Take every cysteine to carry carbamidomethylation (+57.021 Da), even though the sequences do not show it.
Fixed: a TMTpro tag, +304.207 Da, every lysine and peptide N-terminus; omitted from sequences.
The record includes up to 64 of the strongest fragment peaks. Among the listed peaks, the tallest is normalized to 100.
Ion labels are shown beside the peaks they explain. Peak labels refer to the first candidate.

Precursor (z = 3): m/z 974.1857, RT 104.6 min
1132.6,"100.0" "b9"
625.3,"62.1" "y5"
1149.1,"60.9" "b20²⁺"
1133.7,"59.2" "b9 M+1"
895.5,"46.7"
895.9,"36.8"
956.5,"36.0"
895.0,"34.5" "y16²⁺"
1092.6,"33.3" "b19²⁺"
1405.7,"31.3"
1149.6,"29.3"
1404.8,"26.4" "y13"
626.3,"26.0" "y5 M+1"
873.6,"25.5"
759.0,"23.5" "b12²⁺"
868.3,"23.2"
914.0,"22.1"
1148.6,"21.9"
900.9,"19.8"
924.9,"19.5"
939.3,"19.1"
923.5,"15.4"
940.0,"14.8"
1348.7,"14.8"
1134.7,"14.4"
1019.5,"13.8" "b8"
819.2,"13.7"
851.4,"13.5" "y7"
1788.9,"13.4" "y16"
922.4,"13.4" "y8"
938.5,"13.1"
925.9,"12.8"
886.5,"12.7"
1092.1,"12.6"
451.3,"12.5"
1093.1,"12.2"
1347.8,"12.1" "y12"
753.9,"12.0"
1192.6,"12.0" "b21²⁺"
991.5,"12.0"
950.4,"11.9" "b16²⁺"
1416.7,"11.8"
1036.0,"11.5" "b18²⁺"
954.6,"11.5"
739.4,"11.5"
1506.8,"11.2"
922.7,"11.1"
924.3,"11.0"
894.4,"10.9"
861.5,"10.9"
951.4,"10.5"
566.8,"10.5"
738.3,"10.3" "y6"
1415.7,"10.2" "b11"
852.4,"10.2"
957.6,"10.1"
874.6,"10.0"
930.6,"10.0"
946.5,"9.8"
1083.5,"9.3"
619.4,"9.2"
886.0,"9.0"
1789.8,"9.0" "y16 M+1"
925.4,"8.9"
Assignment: TPASSGVDLPWTGPQTVALISEFSR
Assignment confidence: 0.90
Modifications: only the fixed ones
Theoretical neutral mass: 2919.5303 Da
Precursor mass error: +1.7 ppm
Intensity explained: 44%
Protein: Cys-tRNA(Pro) deacylase YbaK (KY5_5766, A0A291QH30)
Observed mass: 2919.535 Da
Residues the ladder does not order: T1-D8, P10-W11, P14-T16, E22-R25

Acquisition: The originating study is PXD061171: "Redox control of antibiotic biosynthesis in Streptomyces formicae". Sample organism: Streptomyces formicae. Sample details: material: whole-cell biomass; medium: SFM agar; time: 5 days growth. Enzymatic digestion was performed using trypsin. Instrument and fragmentation method: Orbitrap Eclipse, CID. Fragments were measured at unit resolution, so match them within 0.5 m/z.